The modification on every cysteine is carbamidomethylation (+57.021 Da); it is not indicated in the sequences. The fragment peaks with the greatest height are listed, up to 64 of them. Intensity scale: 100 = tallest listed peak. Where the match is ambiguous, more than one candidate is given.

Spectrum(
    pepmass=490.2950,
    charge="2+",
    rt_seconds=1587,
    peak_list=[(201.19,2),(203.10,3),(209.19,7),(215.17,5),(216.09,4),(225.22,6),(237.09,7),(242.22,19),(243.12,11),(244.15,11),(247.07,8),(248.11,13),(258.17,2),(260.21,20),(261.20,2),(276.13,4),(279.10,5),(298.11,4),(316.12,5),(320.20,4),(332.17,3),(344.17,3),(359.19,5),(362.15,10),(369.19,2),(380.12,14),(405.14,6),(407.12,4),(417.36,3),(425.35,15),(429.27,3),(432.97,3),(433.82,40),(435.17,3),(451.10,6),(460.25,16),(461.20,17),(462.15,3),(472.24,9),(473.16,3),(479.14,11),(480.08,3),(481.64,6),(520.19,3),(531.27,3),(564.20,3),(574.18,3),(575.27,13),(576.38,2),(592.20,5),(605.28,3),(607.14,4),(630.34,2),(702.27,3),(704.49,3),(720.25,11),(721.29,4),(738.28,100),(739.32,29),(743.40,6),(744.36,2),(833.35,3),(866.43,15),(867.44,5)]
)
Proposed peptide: LKYDTVIK [99%]
Mods: none
Monoisotopic mass: 978.5750 Da
Matched intensity: 54%
Bonds covered: 7 of 7
Protein match: Protein YwqI (ywqI, P96721)
Position in protein: 6-13
Protein's organism: Bacillus subtilis
Annotated peaks:
| m/z | ion |
|---|---|
| 225.22 | b2-NH3+ |
| 242.22 | b2+ |
| 260.21 | y2+ |
| 359.19 | y3+ |
| 405.14 | b3+ |
| 433.82 | y7++ |
| 460.25 | y4+ |
| 520.19 | b4+ |
| 575.27 | y5+ |
| 576.38 | y5+ iso1 |
| 702.27 | b6-H2O+ |
| 720.25 | b6+ |
| 738.28 | y6+ |
| 739.32 | y6+ iso1 |
| 833.35 | b7+ |
| 866.43 | y7+ |
| 867.44 | y7+ iso1 |

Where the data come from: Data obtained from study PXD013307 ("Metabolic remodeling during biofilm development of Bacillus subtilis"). Source organism: Bacillus subtilis subsp. subtilis NCIB 3610 = ATCC 6051 = DSM 10. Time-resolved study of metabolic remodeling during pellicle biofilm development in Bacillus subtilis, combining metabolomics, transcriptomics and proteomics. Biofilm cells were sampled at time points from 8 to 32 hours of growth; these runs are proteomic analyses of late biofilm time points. Sample conditions: strain: NCIB 3610; material: pellicle biofilm cells; time: 32 h. Digest: trypsin. Precursors were fragmented using HCD. Fragments were measured at unit resolution, so match them within 0.5 m/z.